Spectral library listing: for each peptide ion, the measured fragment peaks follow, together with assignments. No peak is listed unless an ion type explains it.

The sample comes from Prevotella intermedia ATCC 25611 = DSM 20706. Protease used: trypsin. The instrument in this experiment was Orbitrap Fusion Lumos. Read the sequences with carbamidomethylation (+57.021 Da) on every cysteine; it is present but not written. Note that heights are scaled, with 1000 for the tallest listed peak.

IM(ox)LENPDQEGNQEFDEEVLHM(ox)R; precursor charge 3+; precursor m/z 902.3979
	moz:110.071 intensity:187 assignment:H immonium
	moz:120.081 intensity:129 assignment:F immonium
	moz:175.119 intensity:214 assignment:y(1)
	moz:197.128 intensity:173 assignment:b(2)-CH4SO
	moz:230.113 intensity:100 assignment:y(3) 2+
	moz:233.131 intensity:156 assignment:a(2)
	moz:258.156 intensity:149 assignment:y(2)-CH4SO
	moz:261.126 intensity:1000 assignment:b(2)
	moz:322.154 intensity:158 assignment:y(2)
	moz:341.145 intensity:255 assignment:int ENP
	moz:357.177 intensity:133 assignment:int LEN
	moz:374.210 intensity:250 assignment:b(3)
	moz:390.169 intensity:190 assignment:int M(ox)LE
	moz:395.215 intensity:260 assignment:y(3)-CH4SO
	moz:429.172 intensity:66 assignment:int QEGN
	moz:459.213 intensity:297 assignment:y(3)
	moz:470.187 intensity:161 assignment:int PDQE
	moz:503.253 intensity:122 assignment:b(4)
	moz:508.298 intensity:251 assignment:y(4)-CH4SO
	moz:572.296 intensity:234 assignment:y(4)
	moz:607.367 intensity:154 assignment:y(5)-CH4SO
	moz:617.295 intensity:111 assignment:b(5)
	moz:641.251 intensity:107 assignment:int PDQEGN
	moz:671.365 intensity:109 assignment:y(5)
	moz:736.408 intensity:143 assignment:y(6)-CH4SO
	moz:800.407 intensity:85 assignment:y(6)
	moz:865.450 intensity:255 assignment:y(7)-CH4SO
	moz:929.446 intensity:150 assignment:y(7)
	moz:980.475 intensity:276 assignment:y(8)-CH4SO
	moz:1012.947 intensity:161 assignment:y(17)-CH4SO 2+
	moz:1044.472 intensity:156 assignment:y(8)
	moz:1044.946 intensity:188 assignment:y(17) 2+
	moz:1045.450 intensity:298 assignment:y(17) 2+ isotope
	moz:1127.541 intensity:344 assignment:y(9)-CH4SO
	moz:1191.538 intensity:246 assignment:y(9)
	moz:1256.581 intensity:262 assignment:y(10)-CH4SO
	moz:1320.583 intensity:116 assignment:y(10)
	moz:1384.639 intensity:85 assignment:y(11)-CH4SO
	moz:1555.701 intensity:160 assignment:y(13)-CH4SO
	moz:1556.702 intensity:167 assignment:y(13)-CH4SO isotope
Chance of being right: 99%

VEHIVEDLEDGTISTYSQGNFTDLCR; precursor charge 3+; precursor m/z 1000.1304
	moz:110.071 intensity:102 assignment:H immonium
	moz:120.080 intensity:65 assignment:F immonium
	moz:136.075 intensity:323 assignment:Y immonium
	moz:175.119 intensity:220 assignment:y(1)
	moz:201.123 intensity:141 assignment:a(2)
	moz:216.098 intensity:65 assignment:int SQ
	moz:229.118 intensity:78 assignment:b(2)
	moz:251.150 intensity:72 assignment:int HI
	moz:256.093 intensity:118 assignment:int DGT-H2O
	moz:274.103 intensity:70 assignment:int DGT
	moz:318.123 intensity:60 assignment:y(2)-NH3
	moz:335.149 intensity:151 assignment:y(2)
	moz:358.159 intensity:71 assignment:int EDL
	moz:366.177 intensity:491 assignment:b(3)
	moz:431.206 intensity:59 assignment:y(3)-NH3
	moz:448.234 intensity:572 assignment:y(3)
	moz:451.264 intensity:102 assignment:a(4)
	moz:479.261 intensity:398 assignment:b(4)
	moz:532.765 intensity:63 assignment:b(9) 2+
	moz:563.261 intensity:257 assignment:y(4)
	moz:578.330 intensity:277 assignment:b(5)
	moz:660.310 intensity:100 assignment:b(12)-H2O 2+
	moz:664.307 intensity:296 assignment:y(5)
	moz:707.372 intensity:206 assignment:b(6)
	moz:811.377 intensity:234 assignment:y(6)
	moz:822.398 intensity:422 assignment:b(7)
	moz:907.490 intensity:58 assignment:a(8)
	moz:925.418 intensity:213 assignment:y(7)
	moz:935.482 intensity:297 assignment:b(8)
	moz:965.417 intensity:63 assignment:y(8)-NH3
	moz:982.440 intensity:1000 assignment:y(8)
	moz:1064.524 intensity:243 assignment:b(9)
	moz:1092.485 intensity:81 assignment:y(9)-H2O
	moz:1093.470 intensity:147 assignment:y(9)-NH3
	moz:1110.498 intensity:359 assignment:y(9)
	moz:1179.545 intensity:182 assignment:b(10)
	moz:1197.531 intensity:874 assignment:y(10)
	moz:1236.572 intensity:160 assignment:b(11)
	moz:1309.623 intensity:89 assignment:a(12)
	moz:1319.609 intensity:361 assignment:b(12)-H2O
	moz:1337.616 intensity:201 assignment:b(12)
	moz:1343.573 intensity:81 assignment:y(11)-NH3
	moz:1360.595 intensity:381 assignment:y(11)
	moz:1432.693 intensity:104 assignment:b(13)-H2O
	moz:1461.637 intensity:207 assignment:y(12)
	moz:1548.672 intensity:500 assignment:y(13)
	moz:1661.749 intensity:58 assignment:y(14)
Chance of being right: 99%